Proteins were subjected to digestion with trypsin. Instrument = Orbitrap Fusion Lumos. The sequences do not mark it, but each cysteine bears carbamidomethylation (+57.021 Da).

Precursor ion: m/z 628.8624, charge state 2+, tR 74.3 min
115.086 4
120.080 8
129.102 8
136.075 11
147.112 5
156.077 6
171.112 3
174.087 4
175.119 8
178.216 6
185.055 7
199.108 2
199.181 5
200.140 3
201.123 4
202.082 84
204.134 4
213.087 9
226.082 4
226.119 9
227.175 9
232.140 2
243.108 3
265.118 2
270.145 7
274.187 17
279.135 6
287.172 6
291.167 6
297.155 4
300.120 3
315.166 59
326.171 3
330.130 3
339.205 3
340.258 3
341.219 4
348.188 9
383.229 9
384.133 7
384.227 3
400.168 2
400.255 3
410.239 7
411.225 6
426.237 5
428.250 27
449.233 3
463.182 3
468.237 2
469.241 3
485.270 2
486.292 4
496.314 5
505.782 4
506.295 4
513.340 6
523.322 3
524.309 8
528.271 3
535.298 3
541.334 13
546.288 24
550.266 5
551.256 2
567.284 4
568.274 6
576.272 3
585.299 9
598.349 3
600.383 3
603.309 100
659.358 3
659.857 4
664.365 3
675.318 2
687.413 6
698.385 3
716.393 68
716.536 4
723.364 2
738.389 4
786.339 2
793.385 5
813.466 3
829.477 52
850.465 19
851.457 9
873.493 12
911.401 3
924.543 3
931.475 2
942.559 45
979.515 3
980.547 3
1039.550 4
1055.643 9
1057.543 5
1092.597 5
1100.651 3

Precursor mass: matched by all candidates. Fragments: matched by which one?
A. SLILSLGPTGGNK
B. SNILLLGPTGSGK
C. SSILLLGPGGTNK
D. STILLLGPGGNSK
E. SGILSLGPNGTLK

Candidate B: SNILLLGPTGSGK.

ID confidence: near certain
Fragment ions: y1 +K at 147.11; y2 +G at 204.13; y3 +S at 291.17; y4 +G at 348.19; y5 +T at 449.23; y6 +P at 546.29; y7 +G at 603.31; y8 +L at 716.39; y9 +L at 829.48; y10 +L at 942.56; y11 +I at 1055.64; b2 +SN at 202.08; b3 +I at 315.17; b4 +L at 428.25; b5 +L at 541.33; y1-H2O at 129.10; y7-H2O at 585.30; y8-H2O at 698.39; y10-H2O at 924.54; b2-NH3 at 185.06; b3-H2O at 297.16; b4-H2O at 410.24; b4-NH3 at 411.23; b5-H2O at 523.32; b5-NH3 at 524.31; b12-H2O at 1092.60; a2 at 174.09; a3 at 287.17; a4 at 400.26; a5 at 513.34; LG internal at 171.11; PT internal at 199.11; IL-CO internal at 199.18; IL internal at 227.18; ILL internal at 340.26; NIL internal at 341.22